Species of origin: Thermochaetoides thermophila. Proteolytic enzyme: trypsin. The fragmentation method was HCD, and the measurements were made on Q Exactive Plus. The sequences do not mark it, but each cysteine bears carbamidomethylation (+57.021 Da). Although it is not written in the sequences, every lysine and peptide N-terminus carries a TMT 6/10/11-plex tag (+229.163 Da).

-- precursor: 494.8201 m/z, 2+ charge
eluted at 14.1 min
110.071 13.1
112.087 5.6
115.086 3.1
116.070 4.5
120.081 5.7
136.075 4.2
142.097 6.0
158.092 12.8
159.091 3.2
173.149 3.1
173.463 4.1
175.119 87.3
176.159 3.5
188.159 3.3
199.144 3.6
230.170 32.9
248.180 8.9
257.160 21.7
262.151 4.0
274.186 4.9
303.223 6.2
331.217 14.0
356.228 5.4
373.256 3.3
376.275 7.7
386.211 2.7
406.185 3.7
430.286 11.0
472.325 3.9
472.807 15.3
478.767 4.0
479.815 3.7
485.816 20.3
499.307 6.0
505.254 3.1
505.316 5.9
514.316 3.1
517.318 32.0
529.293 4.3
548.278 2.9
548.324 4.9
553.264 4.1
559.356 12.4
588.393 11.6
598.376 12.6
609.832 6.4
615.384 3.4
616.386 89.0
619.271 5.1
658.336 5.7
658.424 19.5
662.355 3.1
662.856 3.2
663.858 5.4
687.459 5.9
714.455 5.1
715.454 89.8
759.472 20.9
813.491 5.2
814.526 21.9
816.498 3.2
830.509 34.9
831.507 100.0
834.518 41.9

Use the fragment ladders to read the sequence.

With m/z 494.8201 and charge 2+, the precursor has a neutral mass of 987.626 Da.

The y-ion series, read from the C-terminus, with a start of 19.018 (water plus a proton):
y1 175.119: +156.101 = R
y2 274.186: +99.067 = V
y3 373.256: +99.070 = V
y4 472.325: +99.069 = V
y5 559.356: +87.031 = S
y6 658.424: +99.068 = V
MH+ exceeds the last y ion by 330.21, corresponding to T with the terminal +229.16

b series, reading in from the N-terminus, initial value a proton (1.007):
b1 331.217: +330.210 = T with the terminal +229.16
b2 430.286: +99.069 = V
b3 517.318: +87.032 = S
b4 616.386: +99.068 = V
b5 715.454: +99.068 = V
b6 814.526: +99.072 = V
Interval from the last b ion to the full peptide (MH+ less H2O): 156.10 = R

Peptide: TVSVVVR | calculated mass: 987.628 Da.

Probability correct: 0.99
Assigned peaks:
112.087	R-NH3 immonium
158.092	y1-NH3
175.119	y1
199.144	internal-VV
230.170	cleaved tag
257.160	y2-NH3
274.186	y2
303.223	a1
331.217	b1
356.228	y3-NH3
373.256	y3
430.286	b2
472.325	y4
485.816	precursor-H2O++
499.307	b3-H2O
517.318	b3
559.356	y5
588.393	a4
598.376	b4-H2O
616.386	b4
658.424	y6
687.459	a5
715.454	b5
814.526	b6